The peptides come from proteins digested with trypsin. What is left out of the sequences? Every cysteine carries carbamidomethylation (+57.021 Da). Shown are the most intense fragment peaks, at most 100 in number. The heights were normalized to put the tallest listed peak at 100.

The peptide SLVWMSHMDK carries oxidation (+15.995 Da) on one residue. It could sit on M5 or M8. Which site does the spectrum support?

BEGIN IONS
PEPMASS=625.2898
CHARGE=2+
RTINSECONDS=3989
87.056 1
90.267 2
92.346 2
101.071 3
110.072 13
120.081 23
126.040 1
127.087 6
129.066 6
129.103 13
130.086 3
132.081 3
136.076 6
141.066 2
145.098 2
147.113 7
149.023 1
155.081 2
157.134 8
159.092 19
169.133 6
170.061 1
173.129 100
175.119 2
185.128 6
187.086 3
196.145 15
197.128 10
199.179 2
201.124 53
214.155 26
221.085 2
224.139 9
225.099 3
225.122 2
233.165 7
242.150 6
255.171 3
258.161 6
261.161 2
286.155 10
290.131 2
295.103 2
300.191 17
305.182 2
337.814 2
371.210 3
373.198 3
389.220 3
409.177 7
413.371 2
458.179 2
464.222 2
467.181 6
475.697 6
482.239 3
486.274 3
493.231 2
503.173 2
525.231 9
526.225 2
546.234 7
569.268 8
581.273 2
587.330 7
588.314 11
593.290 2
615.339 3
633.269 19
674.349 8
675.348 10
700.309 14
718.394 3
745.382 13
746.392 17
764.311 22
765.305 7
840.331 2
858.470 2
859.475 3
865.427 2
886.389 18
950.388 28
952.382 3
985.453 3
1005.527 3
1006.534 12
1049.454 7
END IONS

M8 fits y3 at 409.177, y4 at 546.234 and y5 at 633.269; the alternative, M5, fails to. M8 is the site: SLVWMSHM(+15.99)DK.

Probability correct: 99%
Explained peaks:
147.113: y1
409.177: y3
546.234: y4
633.269: y5
764.311: y6
950.388: y7
475.697: y7^2
1049.454: y8
525.231: y8^2
201.124: b2
300.191: b3
486.274: b4
129.103: y1-18
130.086: y1-17
482.239: y4-64
569.268: y5-64
700.309: y6-64
886.389: y7-64
467.181: y7-17^2
985.453: y8-64
493.231: y8-64^2
173.129: a2
593.290: p-64^2
225.099: int. SH
258.161: int. VW-28
286.155: int. VW
503.173: int. MSHM(+15.99)
110.072: imm. H
159.092: imm. W